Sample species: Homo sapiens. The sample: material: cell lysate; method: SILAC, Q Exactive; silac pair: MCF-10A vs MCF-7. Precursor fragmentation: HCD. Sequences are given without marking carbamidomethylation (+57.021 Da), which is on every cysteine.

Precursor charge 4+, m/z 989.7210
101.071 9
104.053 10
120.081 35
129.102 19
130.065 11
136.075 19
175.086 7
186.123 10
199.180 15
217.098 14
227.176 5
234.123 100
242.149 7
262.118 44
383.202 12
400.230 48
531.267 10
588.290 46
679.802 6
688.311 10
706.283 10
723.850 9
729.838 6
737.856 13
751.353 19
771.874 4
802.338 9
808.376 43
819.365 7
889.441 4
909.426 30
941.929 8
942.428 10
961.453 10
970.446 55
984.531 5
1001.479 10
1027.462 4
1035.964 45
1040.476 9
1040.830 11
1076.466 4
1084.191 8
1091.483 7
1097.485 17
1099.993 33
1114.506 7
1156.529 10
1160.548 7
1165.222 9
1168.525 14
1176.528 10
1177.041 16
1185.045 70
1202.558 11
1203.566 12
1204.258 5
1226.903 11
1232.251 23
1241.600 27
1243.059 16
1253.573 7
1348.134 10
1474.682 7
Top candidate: NFSDNQLQEGKNVIGLQMGTNRGASQAGMTGYGMPRQ
Match probability: 99%
Alternative assignments: none found
Mods: none
Theoretical neutral mass: 3954.8523 Da
Error: +0.6 ppm
Matched intensity: 80%
Protein match: Transgelin-2 (TAGLN2, P37802)
Residues: 161-197
Taxon: Homo sapiens
Marked peaks:
ion	m/z
a(2)	234.123
y(23)++	1185.045
y(19)++	970.446
y(3)	400.230
y(5)	588.290
y(20)++	1035.964
b(2)	262.118
y(7)	808.376
immonium F	120.081
y(21)++	1099.993
y(8)	909.426
y(24)++	1241.600
y(35)+++	1232.251
y(6)	751.353
immonium Y	136.075
y(10)	1097.485
y(11)	1168.525
b(13)++	737.856
y(3)-NH3	383.202
immonium M	104.053
y(22)++	1156.529
y(18)++ isotope	942.428
y(26)++	1348.134
b(12)++	688.311
y(4)	531.267
int GK	186.123
b(6)	706.283
y(23)-NH3++	1176.528
y(19)-H2O++	961.453
y(9)	1040.476
b(7)-NH3	802.338
immonium Q	101.071
y(31)+++	1084.191
y(18)++	941.929
b(7)	819.365
y(21)-NH3++	1091.483
int QL	242.149
b(13)	1474.682
b(12)-NH3++	679.802
y(20)-NH3++	1027.462
b(9)	1076.466